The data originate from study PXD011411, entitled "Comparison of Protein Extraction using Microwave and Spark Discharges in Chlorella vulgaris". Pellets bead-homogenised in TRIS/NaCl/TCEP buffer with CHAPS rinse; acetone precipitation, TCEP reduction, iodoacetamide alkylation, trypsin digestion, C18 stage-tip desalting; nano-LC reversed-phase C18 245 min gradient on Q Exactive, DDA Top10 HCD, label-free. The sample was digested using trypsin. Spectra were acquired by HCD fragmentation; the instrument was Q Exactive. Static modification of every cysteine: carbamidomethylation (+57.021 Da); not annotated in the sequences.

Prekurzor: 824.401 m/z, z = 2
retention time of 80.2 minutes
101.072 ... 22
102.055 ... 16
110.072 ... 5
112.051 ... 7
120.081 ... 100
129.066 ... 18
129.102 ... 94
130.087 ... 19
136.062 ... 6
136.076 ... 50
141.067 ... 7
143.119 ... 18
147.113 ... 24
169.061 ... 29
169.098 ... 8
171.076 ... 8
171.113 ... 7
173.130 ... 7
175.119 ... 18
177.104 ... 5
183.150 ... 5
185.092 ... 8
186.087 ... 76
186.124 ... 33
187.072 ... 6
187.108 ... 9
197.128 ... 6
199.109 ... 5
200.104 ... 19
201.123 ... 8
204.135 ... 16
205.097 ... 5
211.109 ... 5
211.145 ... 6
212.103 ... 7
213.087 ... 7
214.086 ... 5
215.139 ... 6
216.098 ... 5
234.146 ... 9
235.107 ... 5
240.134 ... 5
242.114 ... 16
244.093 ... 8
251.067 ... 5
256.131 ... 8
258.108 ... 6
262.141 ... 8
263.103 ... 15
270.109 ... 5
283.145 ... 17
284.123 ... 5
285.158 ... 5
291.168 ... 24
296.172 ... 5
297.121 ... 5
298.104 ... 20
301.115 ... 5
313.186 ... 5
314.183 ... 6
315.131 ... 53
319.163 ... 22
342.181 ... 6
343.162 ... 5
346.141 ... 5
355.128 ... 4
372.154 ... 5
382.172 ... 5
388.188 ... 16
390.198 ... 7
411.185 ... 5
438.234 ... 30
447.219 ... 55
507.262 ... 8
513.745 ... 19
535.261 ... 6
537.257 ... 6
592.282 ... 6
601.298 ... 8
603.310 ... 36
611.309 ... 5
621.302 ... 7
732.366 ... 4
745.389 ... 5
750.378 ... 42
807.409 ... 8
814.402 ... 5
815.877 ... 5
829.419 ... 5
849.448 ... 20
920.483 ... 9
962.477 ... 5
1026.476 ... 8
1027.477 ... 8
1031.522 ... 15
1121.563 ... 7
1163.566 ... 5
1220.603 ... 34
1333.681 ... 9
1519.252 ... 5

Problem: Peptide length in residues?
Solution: The peptide is 17 residues long.

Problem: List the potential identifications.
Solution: GQELGDQAVFGVGAGKD (almost certain)

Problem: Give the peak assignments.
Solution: [(101.072, "imm(Q)"), (102.055, "imm(E)"), (120.081, "imm(F)"), (129.066, "internal GA"), (143.119, "internal LG-CO"), (169.061, "b(2)-NH3"), (171.113, "internal LG"), (177.104, "internal FG-CO"), (186.087, "b(2)"), (186.124, "internal GK"), (200.104, "internal QA"), (205.097, "internal FG"), (216.098, "internal DQ-CO"), (244.093, "internal DQ"), (258.108, "internal QE"), (262.141, "y(2)"), (285.158, "internal GVGA"), (297.121, "b(3)-H2O"), (298.104, "b(3)-NH3"), (301.115, "internal GDQ"), (314.183, "internal GAGK"), (315.131, "b(3)"), (319.163, "y(3)"), (372.154, "internal GDQA"), (390.198, "y(4)"), (411.185, "b(4)-NH3"), (447.219, "y(5)"), (603.310, "y(7)"), (732.366, "y(8)-H2O"), (750.378, "y(8)"), (849.448, "y(9)"), (920.483, "y(10)"), (1027.477, "b(10)-H2O"), (1031.522, "y(11)-NH3"), (1163.566, "y(12)"), (1220.603, "y(13)"), (1333.681, "y(14)")]

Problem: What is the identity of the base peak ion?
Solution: The peak at m/z 120.081 is the ion imm(F), which here means the immonium ion of phenylalanine.

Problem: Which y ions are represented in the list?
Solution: y2, y3, y4, y5, y7, y8, y9, y10, y12, y13 and y14.